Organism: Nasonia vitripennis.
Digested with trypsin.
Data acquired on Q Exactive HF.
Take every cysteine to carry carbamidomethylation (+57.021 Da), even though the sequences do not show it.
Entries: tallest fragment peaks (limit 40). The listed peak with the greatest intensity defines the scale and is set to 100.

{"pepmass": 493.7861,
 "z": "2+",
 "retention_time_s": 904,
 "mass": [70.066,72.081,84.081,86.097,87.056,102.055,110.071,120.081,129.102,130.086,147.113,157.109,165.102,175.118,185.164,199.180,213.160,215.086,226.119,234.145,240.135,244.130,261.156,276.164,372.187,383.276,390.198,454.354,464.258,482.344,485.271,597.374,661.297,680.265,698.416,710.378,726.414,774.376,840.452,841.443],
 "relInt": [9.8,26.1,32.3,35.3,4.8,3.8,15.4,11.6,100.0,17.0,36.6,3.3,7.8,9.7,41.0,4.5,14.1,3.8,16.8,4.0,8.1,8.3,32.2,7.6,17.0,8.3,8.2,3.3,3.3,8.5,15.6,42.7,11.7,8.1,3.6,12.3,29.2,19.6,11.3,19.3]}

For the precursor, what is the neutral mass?
By the relation M = (m/z − 1.00728) × 2, M is 985.558 Da.

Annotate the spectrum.
y1+ at 147.113 | y2+ at 261.156 | y3+ at 390.198 | b3+ at 383.276 | b4+ at 482.344 | b5+ at 597.374 | b6+ at 726.414 | b7+ at 840.452 | y1-H2O+ at 129.102 | y1-NH3+ at 130.086 | y2-NH3+ at 244.130 | y3-H2O+ at 372.187 | a6+ at 698.416 | precursor-NH3++ at 485.271 | internal-IV-CO at 185.164 | internal-IV at 213.160 | imm. V at 72.081 | imm. K-NH3 at 84.081 | imm. L/I at 86.097 | imm. N at 87.056 | imm. E at 102.055

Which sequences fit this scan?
{"RIIVDENK": "99%"}

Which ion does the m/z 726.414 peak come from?
The peak at m/z 726.414 belongs to b6+, i.e. the first 6 residues (RIIVDE), charge 1+.

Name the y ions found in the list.
y1, y2 and y3.

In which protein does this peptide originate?
Apolipophorins (100120378, A0A7M7G5E8), residues 1333 to 1340.

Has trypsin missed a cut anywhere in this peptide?
Yes: after R1 (1 in all).